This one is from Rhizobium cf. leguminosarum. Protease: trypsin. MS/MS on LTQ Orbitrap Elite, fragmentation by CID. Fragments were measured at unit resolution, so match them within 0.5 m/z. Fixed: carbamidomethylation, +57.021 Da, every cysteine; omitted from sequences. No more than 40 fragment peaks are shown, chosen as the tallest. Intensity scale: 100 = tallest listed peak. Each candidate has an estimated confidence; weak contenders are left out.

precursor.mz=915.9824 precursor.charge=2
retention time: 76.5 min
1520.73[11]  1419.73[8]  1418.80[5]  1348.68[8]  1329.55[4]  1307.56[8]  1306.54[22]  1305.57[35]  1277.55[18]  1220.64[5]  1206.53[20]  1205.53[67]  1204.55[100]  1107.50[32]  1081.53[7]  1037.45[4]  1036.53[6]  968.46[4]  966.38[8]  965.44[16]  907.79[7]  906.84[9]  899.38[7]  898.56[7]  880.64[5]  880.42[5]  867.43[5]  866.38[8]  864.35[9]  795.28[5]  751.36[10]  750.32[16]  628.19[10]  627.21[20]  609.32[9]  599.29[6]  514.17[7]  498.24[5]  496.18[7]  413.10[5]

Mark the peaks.
750.32 -> y6, 864.35 -> y7, 965.44 -> y8, 1036.53 -> y9, 1107.50 -> y10, 1204.55 -> y11, 1305.57 -> y12, 1418.80 -> y13, 413.10 -> b4, 627.21 -> b6, 795.28 -> b8, 866.38 -> b9, 1081.53 -> b11, 609.32 -> b6-H2O, 498.24 -> a5, 599.29 -> a6, 906.84 -> precursor-H2O 2+, 628.19 -> b6 iso1, 751.36 -> y6 iso1, 867.43 -> b9 iso1, 966.38 -> y8 iso1, 1037.45 -> y9 iso1, 1205.53 -> y11 iso1, 1306.54 -> y12 iso1

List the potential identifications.
  GILEITPAATNPTFTER - 99%

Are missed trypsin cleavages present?
Zero.

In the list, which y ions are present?
y6, y7, y8, y9, y10, y11, y12 and y13.